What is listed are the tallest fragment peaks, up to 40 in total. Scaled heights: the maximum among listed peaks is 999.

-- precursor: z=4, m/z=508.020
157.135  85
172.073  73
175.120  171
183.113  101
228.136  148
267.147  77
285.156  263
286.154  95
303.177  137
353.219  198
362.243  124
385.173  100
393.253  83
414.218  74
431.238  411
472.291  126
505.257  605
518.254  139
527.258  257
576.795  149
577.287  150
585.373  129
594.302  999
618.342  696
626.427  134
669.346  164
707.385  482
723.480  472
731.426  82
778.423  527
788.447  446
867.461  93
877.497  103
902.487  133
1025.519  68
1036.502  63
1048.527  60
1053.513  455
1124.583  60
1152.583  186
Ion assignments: y(1) (175.120); y(2) (303.177); y(3) (431.238); y(4) (594.302); y(5) (707.385); y(6) (778.423); y(7) (877.497); b(2) (172.073); b(6) (669.346); b(10) (1053.513); b(10)++ (527.258); b(11) (1152.583); b(11)++ (576.795); y(2)-NH3 (286.154); b(10)-H2O++ (518.254); a(10) (1025.519); a(11) (1124.583); internal-NL (228.136); internal-PASE (385.173)
Rank 1: NGNNLRPASEVVALYQQR
How sure: 99%
Calculated mass: 2028.0501 Da; Matched intensity: 53%; Stretches of unproven order: N1-G2, N3-R6, P7-E10

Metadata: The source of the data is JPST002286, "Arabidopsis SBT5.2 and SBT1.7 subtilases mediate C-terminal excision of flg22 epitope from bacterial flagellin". The sample: organism: Arabidopsis thaliana; strain: Columbia; material: submerged culture medium; genotype: wild type; medium: B5 liquid medium with 1% sucrose; extract: Lys-C/trypsin digest. The sample was digested using trypsin. Instrument = Q Exactive; fragmentation = HCD.